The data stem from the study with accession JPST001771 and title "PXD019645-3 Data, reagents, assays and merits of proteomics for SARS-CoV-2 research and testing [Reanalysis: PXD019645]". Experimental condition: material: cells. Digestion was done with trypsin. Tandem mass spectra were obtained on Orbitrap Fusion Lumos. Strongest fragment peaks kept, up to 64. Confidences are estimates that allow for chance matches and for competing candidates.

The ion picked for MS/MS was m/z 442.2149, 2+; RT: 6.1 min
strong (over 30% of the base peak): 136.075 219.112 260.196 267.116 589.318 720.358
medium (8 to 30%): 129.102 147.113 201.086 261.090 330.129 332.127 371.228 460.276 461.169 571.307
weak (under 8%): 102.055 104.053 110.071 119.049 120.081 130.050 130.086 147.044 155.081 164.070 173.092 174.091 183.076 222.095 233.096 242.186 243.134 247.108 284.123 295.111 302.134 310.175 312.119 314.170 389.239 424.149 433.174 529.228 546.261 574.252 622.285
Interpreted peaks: 147.113 y1 +K; 260.196 y2 +L; 389.239 y3 +E; 460.276 y4 +A; 589.318 y5 +E; 720.358 y6 +M; 295.111 b2 +YM; 424.149 b3 +E; 129.102 y1-18; 130.086 y1-17; 242.186 y2-18; 371.228 y3-18; 571.307 y5-18; 267.116 a2; 173.092 EA-28 internal; 183.076 EA-18 internal; 201.086 EA internal; 233.096 ME-28 internal; 243.134 EL internal; 261.090 ME internal; 312.119 EAE-18 internal; 314.170 AEL internal; 330.129 EAE internal; 332.127 MEA internal; 461.169 MEAE internal; 102.055 imm(E); 104.053 imm(M); 136.075 imm(Y)
Shortlist:
1. YMEAELK (99%)
PTMs: none
Chemical formula: C39H62N8O13S
Calculated monoisotopic mass: 882.4157 Da
Error: -0.5 ppm
Bond coverage: 6 of 6
Observed mass: 882.415 Da